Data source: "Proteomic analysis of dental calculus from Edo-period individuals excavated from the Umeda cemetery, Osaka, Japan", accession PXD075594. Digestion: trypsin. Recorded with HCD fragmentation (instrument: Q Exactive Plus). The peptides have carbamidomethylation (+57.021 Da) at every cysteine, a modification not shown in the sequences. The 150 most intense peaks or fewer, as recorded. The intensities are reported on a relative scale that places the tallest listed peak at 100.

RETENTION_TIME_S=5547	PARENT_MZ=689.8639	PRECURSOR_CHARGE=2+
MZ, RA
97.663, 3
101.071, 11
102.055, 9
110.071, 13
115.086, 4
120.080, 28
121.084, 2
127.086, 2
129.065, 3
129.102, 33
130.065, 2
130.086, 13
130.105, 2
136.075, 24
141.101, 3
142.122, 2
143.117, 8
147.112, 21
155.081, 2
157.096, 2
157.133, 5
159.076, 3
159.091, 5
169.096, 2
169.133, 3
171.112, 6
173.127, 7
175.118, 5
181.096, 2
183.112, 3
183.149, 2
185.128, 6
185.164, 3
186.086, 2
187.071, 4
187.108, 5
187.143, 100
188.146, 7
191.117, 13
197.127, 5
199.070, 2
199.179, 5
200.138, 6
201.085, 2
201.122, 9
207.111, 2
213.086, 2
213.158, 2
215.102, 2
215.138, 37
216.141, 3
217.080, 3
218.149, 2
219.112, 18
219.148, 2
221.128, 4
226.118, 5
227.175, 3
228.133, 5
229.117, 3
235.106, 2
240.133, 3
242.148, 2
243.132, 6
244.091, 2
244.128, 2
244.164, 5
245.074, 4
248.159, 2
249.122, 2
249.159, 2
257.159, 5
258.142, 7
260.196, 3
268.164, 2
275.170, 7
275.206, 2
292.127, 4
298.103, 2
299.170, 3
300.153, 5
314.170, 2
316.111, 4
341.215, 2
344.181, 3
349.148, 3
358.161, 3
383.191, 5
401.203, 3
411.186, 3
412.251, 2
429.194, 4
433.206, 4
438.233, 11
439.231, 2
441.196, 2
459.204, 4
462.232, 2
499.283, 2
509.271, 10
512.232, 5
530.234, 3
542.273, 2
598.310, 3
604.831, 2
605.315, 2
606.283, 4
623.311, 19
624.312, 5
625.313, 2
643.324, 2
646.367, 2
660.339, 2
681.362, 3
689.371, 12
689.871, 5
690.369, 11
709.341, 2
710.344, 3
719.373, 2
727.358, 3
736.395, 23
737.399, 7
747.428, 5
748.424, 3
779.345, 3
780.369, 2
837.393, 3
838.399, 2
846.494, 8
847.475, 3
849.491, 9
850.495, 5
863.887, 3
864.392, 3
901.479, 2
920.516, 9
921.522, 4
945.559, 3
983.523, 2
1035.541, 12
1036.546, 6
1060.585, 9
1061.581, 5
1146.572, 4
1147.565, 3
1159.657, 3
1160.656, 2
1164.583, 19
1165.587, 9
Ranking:
1. TLEDALLNAYQK (99%)
Mods: none
Molecular formula: C61H99N15O21
Calculated mass: 1377.7140 Da
Precursor error: -0.5 ppm
Share of listed intensity explained: 59%
Backbone bonds with an ion: 9 of 11
Observed mass: 1377.713 Da
Identified fragments:
  147.112 y1
  275.170 y2
  438.233 y3
  509.271 y4
  623.311 y5
  736.395 y6
  920.516 y8
  1035.541 y9
  1164.583 y10
  215.138 b2
  344.181 b3
  459.204 b4
  643.324 b6
  129.102 y1-H2O
  130.086 y1-NH3
  257.159 y2-H2O
  258.142 y2-NH3
  606.283 y5-NH3
  719.373 y6-NH3
  1146.572 y10-H2O
  197.127 b2-H2O
  441.196 b4-H2O
  512.232 b5-H2O
  187.143 a2
  157.133 internal AL-CO
  159.076 internal DA-CO
  185.128 internal AL
  186.086 internal NA
  187.071 internal DA
  199.179 internal LL-CO
  200.138 internal LN-CO
  207.111 internal AY-CO
  217.080 internal ED-CO
  227.175 internal LL
  228.133 internal LN
  235.106 internal AY
  243.132 internal LE
  245.074 internal ED
  292.127 internal YQ
  298.103 internal EDA-H2O
  299.170 internal LNA
  300.153 internal DAL
  316.111 internal EDA
  341.215 internal LLN
  349.148 internal NAY
  358.161 internal LED
  412.251 internal ALLN
  429.194 internal LEDA
  462.232 internal LNAY
  101.071 immonium Q
  102.055 immonium E
  136.075 immonium Y
  130.105 y1-H2O isotope
  188.146 a2 isotope
  216.141 b2 isotope
  624.312 y5 isotope
  625.313 y5 2nd isotope
  737.399 y6 isotope
  921.522 y8 isotope
  1036.546 y9 isotope
  1165.587 y10 isotope